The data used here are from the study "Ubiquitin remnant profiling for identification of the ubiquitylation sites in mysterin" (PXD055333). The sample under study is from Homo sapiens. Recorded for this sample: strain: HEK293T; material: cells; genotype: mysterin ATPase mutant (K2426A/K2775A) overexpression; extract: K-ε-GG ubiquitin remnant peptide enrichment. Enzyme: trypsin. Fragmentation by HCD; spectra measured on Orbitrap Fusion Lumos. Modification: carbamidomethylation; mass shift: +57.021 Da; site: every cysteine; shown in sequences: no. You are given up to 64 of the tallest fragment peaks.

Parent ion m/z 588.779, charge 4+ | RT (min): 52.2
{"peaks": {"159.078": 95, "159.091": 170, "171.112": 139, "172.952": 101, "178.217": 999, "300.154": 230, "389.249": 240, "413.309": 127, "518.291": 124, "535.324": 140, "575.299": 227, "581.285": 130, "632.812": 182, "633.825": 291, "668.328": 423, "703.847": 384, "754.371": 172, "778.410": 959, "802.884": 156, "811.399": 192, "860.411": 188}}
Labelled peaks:
* 389.249 = y(2)
* 518.291 = y(3)
* 778.410 = y(5)
* 575.299 = y(8)++
* 632.812 = y(9)++
* 668.328 = y(10)++
* 703.847 = y(11)++
* 754.371 = y(12)++
* 811.399 = y(13)++
* 171.112 = b(2)
* 300.154 = b(3)
* 802.884 = y(13)-NH3++
* 159.091 = immonium W
Top candidate: LGEMWNNTAADDKQPYEK(gg)K (prob. 90%) / LGEMWNNTAADDKQPYEKK(gg) (prob. 10%)
Same sequence; the site is what is uncertain.
PTMs: a diglycine remnant of ubiquitin on K18
Chemical formula: C101H154N28O35S
Calculated monoisotopic mass: 2351.0852 Da
From protein: High mobility group protein B1 (HMGB1, P09429)
Protein positions: 129-147
Organism: Homo sapiens
Measured neutral mass: 2351.087 Da
Order not fixed by the main ion series: L1-G2, M4-N6, D12-Q14, P15-Y16, K18-K19